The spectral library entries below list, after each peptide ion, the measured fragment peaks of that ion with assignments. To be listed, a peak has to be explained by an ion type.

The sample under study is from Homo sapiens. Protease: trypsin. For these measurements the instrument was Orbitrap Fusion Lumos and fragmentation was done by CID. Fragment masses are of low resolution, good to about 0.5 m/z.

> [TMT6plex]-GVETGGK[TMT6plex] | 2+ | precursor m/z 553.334
287.26 29 b1 or y4-H2O 2+
358.10 34 a2 or y1-H2O
376.19 19 y1
386.18 51 b2
387.09 4 b2 isotope
433.16 12 y2
434.15 4 y2 isotope
490.11 52 y3
491.07 9 y3 isotope
515.10 92 b3
516.08 18 b3 isotope
544.26 89 prec-H2O 2+
591.22 100 y4
592.21 15 y4 isotope
616.13 30 b4
617.20 7 b4 isotope
673.24 12 b5
720.24 76 y5
721.30 12 y5 isotope
730.23 17 b6
819.45 18 y6
820.38 5 y6 isotope
Confidence: secure, 99%